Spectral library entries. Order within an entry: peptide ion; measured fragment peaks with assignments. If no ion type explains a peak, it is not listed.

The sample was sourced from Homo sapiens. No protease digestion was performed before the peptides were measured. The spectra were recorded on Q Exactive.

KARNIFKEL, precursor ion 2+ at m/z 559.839
132.1020 (16) <y1>
243.1337 (98) <y2-H2O>
261.1440 (13) <y2>
276.1727 (15) <int(FK)>
389.2401 (44) <y3>
555.3732 (23) <a5>
566.3391 (12) <b5-NH3>
583.3669 (39) <b5>
702.4414 (78) <a6>
713.4088 (44) <b6-NH3>
730.4367 (232) <b6>
858.5322 (437) <b7>
959.5773 (43) <a8>
969.5624 (280) <b8-H2O>
987.5786 (446) <b8>
990.5728 (24) <y8>
1118.6616 (999) <precursor>
ID confidence: secure, 99%

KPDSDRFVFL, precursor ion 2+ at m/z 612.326
132.1017 (12) <y1>
209.1281 (16) <b2-NH3>
226.1548 (35) <b2>
279.1699 (53) <y2>
323.1707 (11) <b3-H2O>
341.1824 (17) <b3>
538.2664 (10) <b9-NH3++>
603.3185 (48) <precursor-H2O++>
681.4056 (41) <y5>
796.4344 (13) <y6>
846.4082 (22) <b7>
883.4663 (160) <y7>
917.4840 (51) <a8>
928.4515 (36) <b8-NH3>
945.4756 (118) <b8>
981.4697 (23) <y8-NH3>
998.4945 (223) <y8>
1064.5553 (40) <a9>
1092.5411 (142) <b9>
1095.5460 (999) <y9>
1223.6396 (808) <precursor>
ID confidence: secure, 99%